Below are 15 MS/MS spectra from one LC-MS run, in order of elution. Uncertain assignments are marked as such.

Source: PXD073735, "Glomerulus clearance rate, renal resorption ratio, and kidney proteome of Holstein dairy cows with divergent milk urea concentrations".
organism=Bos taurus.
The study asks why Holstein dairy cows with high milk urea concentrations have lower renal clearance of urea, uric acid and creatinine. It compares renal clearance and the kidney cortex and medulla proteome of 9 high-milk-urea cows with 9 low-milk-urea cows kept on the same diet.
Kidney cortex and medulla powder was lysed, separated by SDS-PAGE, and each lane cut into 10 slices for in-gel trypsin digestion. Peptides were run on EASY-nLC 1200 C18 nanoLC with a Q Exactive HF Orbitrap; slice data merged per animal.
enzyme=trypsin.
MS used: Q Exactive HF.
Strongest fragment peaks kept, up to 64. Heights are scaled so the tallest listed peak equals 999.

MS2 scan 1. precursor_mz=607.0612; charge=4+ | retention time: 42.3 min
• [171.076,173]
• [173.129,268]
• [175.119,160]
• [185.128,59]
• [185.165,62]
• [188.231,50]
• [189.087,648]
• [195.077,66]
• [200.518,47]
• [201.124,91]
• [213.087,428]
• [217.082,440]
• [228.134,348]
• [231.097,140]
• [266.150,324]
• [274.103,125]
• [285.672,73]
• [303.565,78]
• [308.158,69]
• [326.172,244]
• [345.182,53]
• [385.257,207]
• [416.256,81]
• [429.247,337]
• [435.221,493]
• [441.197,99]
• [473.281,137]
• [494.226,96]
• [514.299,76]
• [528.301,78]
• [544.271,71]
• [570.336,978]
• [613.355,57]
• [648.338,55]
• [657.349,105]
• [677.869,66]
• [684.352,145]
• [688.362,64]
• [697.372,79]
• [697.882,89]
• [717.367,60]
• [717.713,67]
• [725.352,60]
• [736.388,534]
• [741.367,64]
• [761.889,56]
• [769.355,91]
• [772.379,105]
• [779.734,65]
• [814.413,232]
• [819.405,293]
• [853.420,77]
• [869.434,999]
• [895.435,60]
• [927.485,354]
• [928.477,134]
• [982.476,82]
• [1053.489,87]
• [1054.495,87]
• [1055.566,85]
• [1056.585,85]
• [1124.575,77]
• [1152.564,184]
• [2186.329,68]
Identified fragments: 175.119 -> y1, 416.256 -> y4, 473.281 -> y5, 570.336 -> y6, 285.672 -> y6 2+, 814.413 -> y8, 927.485 -> y9, 1055.566 -> y10, 528.301 -> y10 2+, 613.355 -> y12 2+, 677.869 -> y13 2+, 684.352 -> y19 3+, 717.367 -> y20 3+, 736.388 -> y21 3+, 217.082 -> b2, 274.103 -> b3, 189.087 -> a2, 228.134 -> int GGL
Rank 1: SEGVERGPEQEAVKLEDPGGLAR selected as M+2
Estimated confidence: confident
Mods: none | Theoretical neutral mass: 2422.2088 Da | From protein: Nestin (NES, A0AAA9SDR8) | Neutral mass: 2424.216 Da (M+2 peak) | Stretches of unproven order: S1-E2, E5-Q10, A12-V13, E16-D17, G20-A22

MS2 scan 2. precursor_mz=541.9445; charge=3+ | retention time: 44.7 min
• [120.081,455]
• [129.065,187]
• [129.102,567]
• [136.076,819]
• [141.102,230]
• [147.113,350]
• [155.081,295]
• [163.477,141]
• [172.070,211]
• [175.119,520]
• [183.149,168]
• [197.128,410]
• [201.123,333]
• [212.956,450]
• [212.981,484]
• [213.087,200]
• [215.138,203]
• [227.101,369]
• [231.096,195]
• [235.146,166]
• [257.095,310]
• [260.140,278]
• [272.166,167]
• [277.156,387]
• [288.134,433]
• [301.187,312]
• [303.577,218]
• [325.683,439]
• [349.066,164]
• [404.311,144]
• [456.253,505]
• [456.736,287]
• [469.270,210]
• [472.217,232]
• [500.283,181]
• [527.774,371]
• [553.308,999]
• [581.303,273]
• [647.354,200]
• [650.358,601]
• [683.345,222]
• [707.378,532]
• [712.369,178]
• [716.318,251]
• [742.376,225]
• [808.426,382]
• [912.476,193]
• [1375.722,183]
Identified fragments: 175.119 -> y1, 272.166 -> y2, 456.253 -> y4, 553.308 -> y5, 277.156 -> y5 2+, 650.358 -> y6, 325.683 -> y6 2+, 707.378 -> y7, 808.426 -> y8, 288.134 -> b2, 716.318 -> b6, 472.217 -> b4-H2O, 260.140 -> a2
Rank 1: TWTTPEVTGPPPSPR selected as M+1
Estimated confidence: confident
Mods: none | Theoretical neutral mass: 1621.8100 Da | From protein: Rab9 effector protein with kelch motifs (RABEPK, Q5EA50) | Neutral mass: 1622.812 Da (M+1 peak) | Stretches of unproven order: T1-W2, T3-E6, P12-S13

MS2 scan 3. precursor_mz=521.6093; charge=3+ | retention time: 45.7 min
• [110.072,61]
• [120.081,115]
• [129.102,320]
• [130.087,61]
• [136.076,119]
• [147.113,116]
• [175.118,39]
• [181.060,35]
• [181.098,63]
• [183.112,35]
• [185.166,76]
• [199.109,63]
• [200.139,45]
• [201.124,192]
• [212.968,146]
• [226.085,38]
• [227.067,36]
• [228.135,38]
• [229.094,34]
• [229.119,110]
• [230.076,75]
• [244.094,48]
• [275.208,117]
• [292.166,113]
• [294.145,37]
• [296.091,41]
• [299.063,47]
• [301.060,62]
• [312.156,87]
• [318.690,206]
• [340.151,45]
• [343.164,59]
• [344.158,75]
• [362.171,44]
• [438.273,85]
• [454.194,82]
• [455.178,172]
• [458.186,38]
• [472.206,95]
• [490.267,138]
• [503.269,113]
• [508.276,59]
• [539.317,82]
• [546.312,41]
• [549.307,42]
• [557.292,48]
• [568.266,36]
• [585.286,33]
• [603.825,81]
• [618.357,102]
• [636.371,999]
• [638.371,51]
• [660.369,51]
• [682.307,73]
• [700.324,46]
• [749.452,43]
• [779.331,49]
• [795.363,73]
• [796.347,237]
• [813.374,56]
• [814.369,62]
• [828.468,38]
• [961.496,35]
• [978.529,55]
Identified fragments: 147.113 -> y1, 275.208 -> y2, 438.273 -> y3, 539.317 -> y4, 636.371 -> y5, 318.690 -> y5 2+, 749.452 -> y6, 978.529 -> y8, 546.312 -> y9 2+, 603.825 -> y10 2+, 660.369 -> y11 2+, 244.094 -> b2, 472.206 -> b4, 585.286 -> b5, 814.369 -> b7, 129.102 -> y1-H2O, 130.087 -> y1-NH3, 618.357 -> y5-H2O, 961.496 -> y8-NH3, 226.085 -> b2-H2O, 227.067 -> b2-NH3, 340.151 -> b3-NH3, 454.194 -> b4-H2O, 455.178 -> b4-NH3, 568.266 -> b5-NH3, 682.307 -> b6-NH3, 796.347 -> b7-H2O, 557.292 -> a5, 181.098 -> int PT-H2O, 199.109 -> int PT, 200.139 -> int IN-CO, 201.124 -> int DL-CO, 228.135 -> int IN, 229.119 -> int DL, 230.076 -> int NN(deam), 292.166 -> int YK, 343.164 -> int DIN, 362.171 -> int PTY, 490.267 -> int PTYK, 136.076 -> immonium Y
Rank 1: QDLDINN(deam)IPTYKK
Estimated confidence: tentative
Close rivals: QDLDIN(deam)NIPTYKK (tentative)
Same sequence; the site is what is uncertain.
From protein: Calbindin (CALB1, P04467) | Neutral mass: 1561.806 Da

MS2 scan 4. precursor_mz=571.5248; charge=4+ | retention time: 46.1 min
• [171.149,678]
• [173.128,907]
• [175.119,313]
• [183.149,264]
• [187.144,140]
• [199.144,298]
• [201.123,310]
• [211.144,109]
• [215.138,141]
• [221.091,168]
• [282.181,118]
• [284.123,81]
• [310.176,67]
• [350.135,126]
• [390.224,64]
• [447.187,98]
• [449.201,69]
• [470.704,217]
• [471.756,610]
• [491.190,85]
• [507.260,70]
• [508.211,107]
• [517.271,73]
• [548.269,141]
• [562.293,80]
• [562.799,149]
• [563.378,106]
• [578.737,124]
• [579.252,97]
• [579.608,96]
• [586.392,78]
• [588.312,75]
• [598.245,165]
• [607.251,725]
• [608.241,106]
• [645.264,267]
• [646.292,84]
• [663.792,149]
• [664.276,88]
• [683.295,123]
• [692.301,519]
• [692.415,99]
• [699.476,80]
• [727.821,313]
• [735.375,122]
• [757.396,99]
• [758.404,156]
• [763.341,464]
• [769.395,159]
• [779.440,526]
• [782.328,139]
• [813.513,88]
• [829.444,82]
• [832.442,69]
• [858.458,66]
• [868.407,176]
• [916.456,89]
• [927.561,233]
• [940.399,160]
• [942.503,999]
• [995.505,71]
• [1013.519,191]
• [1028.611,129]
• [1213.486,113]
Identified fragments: 175.119 -> y1, 508.211 -> y3, 645.264 -> y4, 782.328 -> y5, 940.399 -> y7, 470.704 -> y7 2+, 578.737 -> y9 2+, 1213.486 -> y10, 607.251 -> y10 2+, 663.792 -> y11 2+, 692.301 -> y12 2+, 727.821 -> y13 2+, 763.341 -> y14 2+, 868.407 -> y16 2+, 199.144 -> b2, 548.269 -> b5, 758.404 -> b7, 829.444 -> b8, 491.190 -> y3-NH3, 598.245 -> y10-H2O 2+, 683.295 -> y12-H2O 2+, 171.149 -> a2, 183.149 -> int PI-CO, 211.144 -> int PI, 221.091 -> int YG, 282.181 -> int PIA, 284.123 -> int GEP, 350.135 -> int YGE, 447.187 -> int YGEP, 449.201 -> int VYGE
Rank 1: VVYGEPIAAGLGTDGTHHW(diox)DR
Estimated confidence: fairly confident
Mods: dioxidation on W19 | Theoretical neutral mass: 2282.0716 Da | From protein: Dihydropyrimidinase (DPYS, E1BFN6) | Neutral mass: 2282.070 Da | Stretches of unproven order: Y3-E5, P6-I7, T13-D14, G15-T16, W19-D20

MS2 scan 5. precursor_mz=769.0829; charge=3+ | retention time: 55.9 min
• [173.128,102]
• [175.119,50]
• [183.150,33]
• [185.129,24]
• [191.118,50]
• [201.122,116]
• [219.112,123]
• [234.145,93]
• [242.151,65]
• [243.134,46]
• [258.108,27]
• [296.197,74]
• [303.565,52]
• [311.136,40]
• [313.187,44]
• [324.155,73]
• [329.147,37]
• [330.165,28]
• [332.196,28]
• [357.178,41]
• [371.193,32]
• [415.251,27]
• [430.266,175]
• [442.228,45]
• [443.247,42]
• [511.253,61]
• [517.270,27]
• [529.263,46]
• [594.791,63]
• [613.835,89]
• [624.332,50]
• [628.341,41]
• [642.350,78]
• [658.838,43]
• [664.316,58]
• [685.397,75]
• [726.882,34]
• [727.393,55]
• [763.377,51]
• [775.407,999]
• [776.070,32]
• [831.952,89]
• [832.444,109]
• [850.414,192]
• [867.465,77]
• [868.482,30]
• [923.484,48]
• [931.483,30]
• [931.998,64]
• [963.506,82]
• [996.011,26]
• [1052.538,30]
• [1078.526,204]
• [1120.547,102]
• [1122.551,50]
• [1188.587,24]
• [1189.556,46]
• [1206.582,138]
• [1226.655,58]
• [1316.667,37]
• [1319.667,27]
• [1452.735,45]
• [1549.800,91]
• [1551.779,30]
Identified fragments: 234.145 -> y2, 430.266 -> y4, 1226.655 -> y11, 613.835 -> y11 2+, 1452.735 -> y13, 726.882 -> y13 2+, 1549.800 -> y14, 775.407 -> y14 2+, 831.952 -> y15 2+, 867.465 -> y16 2+, 931.483 -> y17 2+, 996.011 -> y18 2+, 1052.538 -> y19 2+, 201.122 -> b2, 443.247 -> b4, 642.350 -> b6, 296.197 -> b3-H2O, 624.332 -> b6-H2O, 173.128 -> a2, 415.251 -> a4, 185.129 -> int AL, 243.134 -> int LE, 258.108 -> int EQ, 313.187 -> int QAL, 324.155 -> int PPE, 330.165 -> int SLE, 371.193 -> int LEQ, 442.228 -> int LEQA
Rank 1: LSLEQALPPEPKEEIAEPVSK selected as M+1
Estimated confidence: confident
Mods: none | Theoretical neutral mass: 2303.2260 Da | From protein: Fas associated factor 1 (FAF1, A0A3Q1MGZ7) | Neutral mass: 2304.227 Da (M+1 peak) | Stretches of unproven order: L1-S2, P9-E10, P11-E17, P18-V19, S20-K21

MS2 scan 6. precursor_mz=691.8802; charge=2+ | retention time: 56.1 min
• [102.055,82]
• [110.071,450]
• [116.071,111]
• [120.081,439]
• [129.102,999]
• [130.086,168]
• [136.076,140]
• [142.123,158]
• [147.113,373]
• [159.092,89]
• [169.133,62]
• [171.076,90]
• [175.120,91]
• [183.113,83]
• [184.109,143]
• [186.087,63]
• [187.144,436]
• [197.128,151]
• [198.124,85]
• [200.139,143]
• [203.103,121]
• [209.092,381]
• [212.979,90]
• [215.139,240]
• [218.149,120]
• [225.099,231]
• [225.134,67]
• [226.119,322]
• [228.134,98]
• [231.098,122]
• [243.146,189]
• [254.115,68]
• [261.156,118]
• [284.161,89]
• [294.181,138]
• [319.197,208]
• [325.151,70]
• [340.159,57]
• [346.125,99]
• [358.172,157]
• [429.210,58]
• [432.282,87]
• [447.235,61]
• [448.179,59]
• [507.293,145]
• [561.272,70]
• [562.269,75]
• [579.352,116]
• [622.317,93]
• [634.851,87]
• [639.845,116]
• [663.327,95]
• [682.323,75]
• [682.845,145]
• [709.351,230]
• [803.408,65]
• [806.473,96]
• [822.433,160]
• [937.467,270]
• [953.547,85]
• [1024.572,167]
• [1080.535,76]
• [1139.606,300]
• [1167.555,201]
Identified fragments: 147.113 -> y1, 218.149 -> y2, 319.197 -> y3, 432.282 -> y4, 579.352 -> y5, 806.473 -> y7, 953.547 -> y8, 1024.572 -> y9, 1139.606 -> y10, 243.146 -> b2, 358.172 -> b3, 429.210 -> b4, 803.408 -> b7, 129.102 -> y1-H2O, 130.086 -> y1-NH3, 200.139 -> y2-H2O, 225.134 -> b2-H2O, 226.119 -> b2-NH3, 340.159 -> b3-H2O, 448.179 -> int DAFN, 120.081 -> immonium F
Rank 1: NKDAFNIFLTAK selected as M+1
Estimated confidence: confident
Mods: none | Theoretical neutral mass: 1380.7402 Da | From protein: Leucine-rich PPR motif-containing protein, mitochondrial (LRPPRC, A0AAA9SR44) | Neutral mass: 1381.746 Da (M+1 peak) | Stretches of unproven order: N1-K2, N6-I7

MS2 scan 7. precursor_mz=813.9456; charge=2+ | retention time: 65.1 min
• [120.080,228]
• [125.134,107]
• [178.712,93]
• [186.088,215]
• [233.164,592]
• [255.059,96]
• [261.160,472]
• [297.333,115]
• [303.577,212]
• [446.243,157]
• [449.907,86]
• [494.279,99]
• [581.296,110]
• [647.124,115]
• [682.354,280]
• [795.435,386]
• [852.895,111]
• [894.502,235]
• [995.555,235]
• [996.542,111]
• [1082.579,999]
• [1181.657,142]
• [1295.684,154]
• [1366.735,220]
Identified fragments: 494.279 -> y3, 581.296 -> y4, 682.354 -> y5, 795.435 -> y6, 894.502 -> y7, 995.555 -> y8, 1082.579 -> y9, 1181.657 -> y10, 1295.684 -> y11, 1366.735 -> y12, 261.160 -> b2, 446.243 -> b4, 233.164 -> a2, 186.088 -> int AN, 120.080 -> immonium F
Rank 1: FLANVSTVLTSK(fo)YR
Estimated confidence: fairly confident
Close rivals: FLANVSTVLTS(fo)KYR (doubtful)
Same sequence; the site is what is uncertain.
Mods: formylation on K12 | Theoretical neutral mass: 1625.8777 Da | Neutral mass: 1625.877 Da | Stretches of unproven order: F1-L2, K12-R14

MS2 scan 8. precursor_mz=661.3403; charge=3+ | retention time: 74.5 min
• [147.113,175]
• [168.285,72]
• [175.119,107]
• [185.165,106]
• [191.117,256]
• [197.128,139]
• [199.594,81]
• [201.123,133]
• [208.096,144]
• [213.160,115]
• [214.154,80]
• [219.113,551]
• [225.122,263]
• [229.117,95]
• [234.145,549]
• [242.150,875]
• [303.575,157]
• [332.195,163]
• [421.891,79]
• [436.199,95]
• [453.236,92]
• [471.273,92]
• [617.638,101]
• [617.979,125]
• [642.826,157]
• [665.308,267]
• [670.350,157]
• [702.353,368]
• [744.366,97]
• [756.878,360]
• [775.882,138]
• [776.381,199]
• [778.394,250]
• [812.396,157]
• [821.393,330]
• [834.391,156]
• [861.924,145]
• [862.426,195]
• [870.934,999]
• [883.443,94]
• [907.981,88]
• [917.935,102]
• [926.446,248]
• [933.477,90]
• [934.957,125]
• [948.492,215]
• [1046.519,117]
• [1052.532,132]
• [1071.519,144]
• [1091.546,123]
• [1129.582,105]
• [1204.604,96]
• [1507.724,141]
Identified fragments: 147.113 -> y1, 234.145 -> y2, 436.199 -> y4, 665.308 -> y6, 778.394 -> y7, 948.492 -> y9, 756.878 -> y14 2+, 821.393 -> y15 2+, 870.934 -> y16 2+, 934.957 -> y17 2+, 242.150 -> b2, 834.391 -> b7, 933.477 -> b8, 1091.546 -> b10, 1204.604 -> b11, 812.396 -> y15-H2O 2+, 861.924 -> y16-H2O 2+, 862.426 -> y16-NH3 2+, 926.446 -> y17-NH3 2+, 225.122 -> b2-NH3, 453.236 -> b4-NH3, 702.353 -> b6-H2O, 214.154 -> a2, 201.123 -> int VT, 229.117 -> int VE
Rank 1: LQVELDNVTGLLTQSDSK with a sodium ion in place of a proton (+21.982 Da); the site is not settled
Estimated confidence: fairly confident
From protein: Myosin-9 (MYH9, F1MQ37) | Neutral mass: 1980.999 Da

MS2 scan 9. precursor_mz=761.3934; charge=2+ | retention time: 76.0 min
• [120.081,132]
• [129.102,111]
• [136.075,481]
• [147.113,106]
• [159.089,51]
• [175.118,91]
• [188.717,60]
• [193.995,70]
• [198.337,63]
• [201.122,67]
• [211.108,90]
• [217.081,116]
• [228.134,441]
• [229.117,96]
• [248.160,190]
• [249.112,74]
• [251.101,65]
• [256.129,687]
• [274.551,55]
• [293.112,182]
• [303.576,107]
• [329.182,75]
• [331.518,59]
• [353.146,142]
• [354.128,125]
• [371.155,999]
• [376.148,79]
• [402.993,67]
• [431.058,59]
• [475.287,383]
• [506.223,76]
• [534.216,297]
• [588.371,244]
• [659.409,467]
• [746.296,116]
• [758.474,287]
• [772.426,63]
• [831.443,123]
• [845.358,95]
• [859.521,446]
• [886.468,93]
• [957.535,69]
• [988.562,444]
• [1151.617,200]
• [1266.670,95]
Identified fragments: 147.113 -> y1, 248.160 -> y2, 475.287 -> y4, 588.371 -> y5, 659.409 -> y6, 758.474 -> y7, 859.521 -> y8, 988.562 -> y9, 1151.617 -> y10, 1266.670 -> y11, 256.129 -> b2, 371.155 -> b3, 534.216 -> b4, 129.102 -> y1-H2O, 353.146 -> b3-H2O, 354.128 -> b3-NH3, 746.296 -> b6-H2O, 845.358 -> b7-H2O, 228.134 -> a2, 506.223 -> a4, 201.122 -> int TV, 229.117 -> int ID, 293.112 -> int YE, 329.182 -> int NLT, 136.075 -> immonium Y
Rank 1: (fo)-NIDYETVAINLTK
Estimated confidence: leaning
Neutral mass: 1520.772 Da

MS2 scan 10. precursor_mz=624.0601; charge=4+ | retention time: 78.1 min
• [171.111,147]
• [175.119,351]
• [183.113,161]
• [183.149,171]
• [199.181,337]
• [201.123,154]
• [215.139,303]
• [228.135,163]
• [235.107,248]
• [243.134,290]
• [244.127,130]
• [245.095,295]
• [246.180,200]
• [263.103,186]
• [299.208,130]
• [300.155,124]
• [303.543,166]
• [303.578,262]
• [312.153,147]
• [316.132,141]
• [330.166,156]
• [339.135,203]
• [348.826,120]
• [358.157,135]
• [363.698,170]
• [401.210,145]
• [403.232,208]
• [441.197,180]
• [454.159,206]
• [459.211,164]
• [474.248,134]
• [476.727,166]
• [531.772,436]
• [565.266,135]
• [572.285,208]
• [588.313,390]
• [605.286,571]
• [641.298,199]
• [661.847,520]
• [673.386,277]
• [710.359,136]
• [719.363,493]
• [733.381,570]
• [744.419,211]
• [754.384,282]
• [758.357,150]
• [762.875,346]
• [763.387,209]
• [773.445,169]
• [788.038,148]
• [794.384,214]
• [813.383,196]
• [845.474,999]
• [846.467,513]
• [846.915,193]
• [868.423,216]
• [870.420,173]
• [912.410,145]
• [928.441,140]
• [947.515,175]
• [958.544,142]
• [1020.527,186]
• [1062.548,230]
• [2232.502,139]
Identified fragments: 175.119 -> y1, 403.232 -> y3, 605.286 -> y5, 733.381 -> y6, 846.467 -> y7, 947.515 -> y8, 1062.548 -> y9, 531.772 -> y9 2+, 588.313 -> y10 2+, 661.847 -> y11 2+, 719.363 -> y12 2+, 762.875 -> y13 2+, 870.420 -> y15 2+, 228.135 -> b2, 641.298 -> b5, 754.384 -> b6, 868.423 -> b7, 710.359 -> y12-H2O 2+, 312.153 -> b5-H2O 2+, 476.727 -> b8-NH3 2+, 215.139 -> int TI, 235.107 -> int DF-CO, 263.103 -> int DF, 330.166 -> int LDT
Rank 1: LNEHFLNTSDFLDTIKSN(deam)LDR
Estimated confidence: fairly confident
Mods: deamidation on N18 | Theoretical neutral mass: 2492.2183 Da | From protein: Isocitrate dehydrogenase [NADP], mitochondrial (IDH2, Q04467) | Neutral mass: 2492.211 Da | Stretches of unproven order: L1-N2, E3-F5, S17-N18, L19-D20

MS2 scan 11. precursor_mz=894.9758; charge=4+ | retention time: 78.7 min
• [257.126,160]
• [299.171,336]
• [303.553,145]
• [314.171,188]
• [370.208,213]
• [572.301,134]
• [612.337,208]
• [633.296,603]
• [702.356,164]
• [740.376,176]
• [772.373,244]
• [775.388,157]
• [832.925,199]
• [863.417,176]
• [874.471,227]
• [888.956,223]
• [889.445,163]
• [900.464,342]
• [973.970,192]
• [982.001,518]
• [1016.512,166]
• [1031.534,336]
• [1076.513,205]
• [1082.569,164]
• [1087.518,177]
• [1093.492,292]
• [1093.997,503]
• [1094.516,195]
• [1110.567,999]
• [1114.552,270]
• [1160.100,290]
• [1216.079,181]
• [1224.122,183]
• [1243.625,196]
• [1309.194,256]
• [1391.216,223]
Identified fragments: 633.296 -> y6, 900.464 -> y9, 775.388 -> y15 2+, 888.956 -> y17 2+, 982.001 -> y18 2+, 1031.534 -> y19 2+, 1110.567 -> y21 2+, 1160.100 -> y22 2+, 1224.122 -> y23 2+, 1309.194 -> y25 2+, 299.171 -> b3, 370.208 -> b4, 612.337 -> b6, 257.126 -> int GQA, 314.171 -> int ALE
Rank 1: LGQALELAYGLQVGTVWINAHGLRDPAVPTGGC(pam)K selected as M+1
Estimated confidence: fairly confident
Mods: propionamide on C33 | Theoretical neutral mass: 3574.8719 Da | From protein: Aldehyde dehydrogenase family 16 member A1 (ALDH16A1, A6QR56) | Neutral mass: 3575.874 Da (M+1 peak) | Stretches of unproven order: L1-Q3, L5-E6, L7-Y9, G10-L11, G14-T15, I18-N19, A20-D25, P26-V28, P29-K34

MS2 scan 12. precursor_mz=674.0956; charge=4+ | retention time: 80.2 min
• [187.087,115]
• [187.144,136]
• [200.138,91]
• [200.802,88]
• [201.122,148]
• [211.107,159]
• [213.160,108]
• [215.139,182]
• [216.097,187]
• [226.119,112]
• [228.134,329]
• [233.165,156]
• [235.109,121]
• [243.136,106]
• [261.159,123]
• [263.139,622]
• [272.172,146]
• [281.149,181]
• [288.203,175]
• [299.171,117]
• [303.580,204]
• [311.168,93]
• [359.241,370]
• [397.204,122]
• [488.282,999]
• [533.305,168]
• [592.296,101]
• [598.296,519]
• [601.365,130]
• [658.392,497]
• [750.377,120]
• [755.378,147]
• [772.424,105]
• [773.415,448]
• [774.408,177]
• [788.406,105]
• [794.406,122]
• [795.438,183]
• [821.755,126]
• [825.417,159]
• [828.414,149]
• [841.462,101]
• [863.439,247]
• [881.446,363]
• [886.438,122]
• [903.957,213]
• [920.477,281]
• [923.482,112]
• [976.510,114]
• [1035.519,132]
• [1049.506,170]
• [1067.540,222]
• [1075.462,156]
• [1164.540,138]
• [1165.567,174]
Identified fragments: 288.203 -> y2, 359.241 -> y3, 488.282 -> y4, 601.365 -> y5, 658.392 -> y6, 773.415 -> y7, 920.477 -> y8, 1035.519 -> y9, 1164.540 -> y10, 821.755 -> y22 3+, 228.134 -> b2, 828.414 -> b15 2+, 211.107 -> b2-NH3, 311.168 -> b3-H2O, 755.378 -> b14-NH3 2+, 200.138 -> a2
Rank 1: LNTADDAKDVIKEIEDFDGLEALR selected as M+3
Estimated confidence: fairly confident
Mods: none | Theoretical neutral mass: 2689.3447 Da | From protein: Ran GTPase-activating protein 1 (RANGAP1, A0A3Q1NF03) | Neutral mass: 2692.353 Da (M+3 peak) | Stretches of unproven order: L1-N2, T3-I14, L23-R24

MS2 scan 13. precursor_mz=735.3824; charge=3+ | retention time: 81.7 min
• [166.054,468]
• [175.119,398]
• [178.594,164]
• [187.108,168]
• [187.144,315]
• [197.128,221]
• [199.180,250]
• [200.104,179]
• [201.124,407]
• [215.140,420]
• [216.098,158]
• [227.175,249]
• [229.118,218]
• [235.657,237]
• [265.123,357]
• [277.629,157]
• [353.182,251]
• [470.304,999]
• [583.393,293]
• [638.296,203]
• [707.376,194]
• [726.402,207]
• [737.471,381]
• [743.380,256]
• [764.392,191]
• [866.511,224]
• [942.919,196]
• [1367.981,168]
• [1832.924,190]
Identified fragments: 175.119 -> y1, 1832.924 -> y14, 201.124 -> b2, 726.402 -> b13 2+
Rank 1: SIIGVVPYFPYSKQC(pam)KM(ox)R selected as M+1
Estimated confidence: doubtful
Close rivals: LSFEEAPDYRYLRQLFR selected as M+1 (doubtful)
The evidence is split between these peptides.
Neutral mass: 2203.125 Da (M+1 peak)

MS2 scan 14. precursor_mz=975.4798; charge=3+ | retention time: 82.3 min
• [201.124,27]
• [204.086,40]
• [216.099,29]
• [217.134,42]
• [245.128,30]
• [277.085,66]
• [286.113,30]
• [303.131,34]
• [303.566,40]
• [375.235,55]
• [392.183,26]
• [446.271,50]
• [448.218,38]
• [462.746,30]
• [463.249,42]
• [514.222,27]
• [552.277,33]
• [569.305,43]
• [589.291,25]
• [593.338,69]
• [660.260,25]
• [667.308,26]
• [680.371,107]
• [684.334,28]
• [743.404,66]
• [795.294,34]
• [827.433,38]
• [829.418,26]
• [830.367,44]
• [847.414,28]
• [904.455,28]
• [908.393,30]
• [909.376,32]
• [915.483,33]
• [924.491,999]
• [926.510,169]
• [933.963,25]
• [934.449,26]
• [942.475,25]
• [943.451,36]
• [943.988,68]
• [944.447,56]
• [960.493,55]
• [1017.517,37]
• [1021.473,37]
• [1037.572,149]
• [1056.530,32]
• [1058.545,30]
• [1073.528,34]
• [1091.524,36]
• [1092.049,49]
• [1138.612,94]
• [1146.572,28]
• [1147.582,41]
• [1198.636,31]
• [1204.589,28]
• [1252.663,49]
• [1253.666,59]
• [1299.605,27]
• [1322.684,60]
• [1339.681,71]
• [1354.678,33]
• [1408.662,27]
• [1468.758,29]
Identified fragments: 375.235 -> y3, 446.271 -> y4, 593.338 -> y5, 680.371 -> y6, 827.433 -> y7, 924.491 -> y8, 462.746 -> y8 2+, 1037.572 -> y9, 1138.612 -> y10, 1252.663 -> y11, 1339.681 -> y12, 1468.758 -> y13, 569.305 -> b6, 684.334 -> b7, 960.493 -> b9, 1322.684 -> y12-NH3, 552.277 -> b6-NH3, 667.308 -> b7-NH3, 830.367 -> b8-NH3, 942.475 -> b9-H2O, 943.451 -> b9-NH3, 1056.530 -> b10-NH3, 201.124 -> int LS, 216.099 -> int NT, 217.134 -> int PF-CO, 245.128 -> int PF, 277.085 -> int M(ox)E, 286.113 -> int NGN, 303.131 -> int SNT, 392.183 -> int LDY, 463.249 -> y8 2+ M+1, 944.447 -> b9-NH3 M+1, 1253.666 -> y11 M+1
Rank 1: AVNGNLDYILSFM(ox)ESNTLPFSFASLR selected as M+2
Estimated confidence: leaning
Close rivals: AVN(deam)GNLDYILSFM(ox)ESNTLPFSFASLR selected as M+1 (doubtful)
The 1 Da shift has two readings: isotope or deamidation.
From protein: Leucine-rich PPR motif-containing protein, mitochondrial (LRPPRC, A0AAA9SR44) | Neutral mass: 2923.418 Da (M+2 peak)

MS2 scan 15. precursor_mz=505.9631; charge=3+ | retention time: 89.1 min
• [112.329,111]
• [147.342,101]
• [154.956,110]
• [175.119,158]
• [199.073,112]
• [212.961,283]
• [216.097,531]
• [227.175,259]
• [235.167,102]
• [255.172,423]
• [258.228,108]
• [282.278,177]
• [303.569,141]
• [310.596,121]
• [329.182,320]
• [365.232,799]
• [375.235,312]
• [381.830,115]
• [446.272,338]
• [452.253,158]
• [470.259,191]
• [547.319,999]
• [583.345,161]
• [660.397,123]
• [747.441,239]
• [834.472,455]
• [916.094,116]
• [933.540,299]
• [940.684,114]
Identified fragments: 175.119 -> y1, 375.235 -> y3, 446.272 -> y4, 547.319 -> y5, 660.397 -> y6, 747.441 -> y7, 834.472 -> y8, 933.540 -> y9, 255.172 -> b2, 470.259 -> b4, 583.345 -> b5, 452.253 -> b4-H2O, 227.175 -> a2, 216.097 -> int SQ, 329.182 -> int ISQ
Rank 1: (fo)-LISQIVSSITASLR
Estimated confidence: leaning
Close rivals: LIS(fo)QIVSSITASLR (doubtful)
Same sequence; the site is what is uncertain.
Neutral mass: 1514.867 Da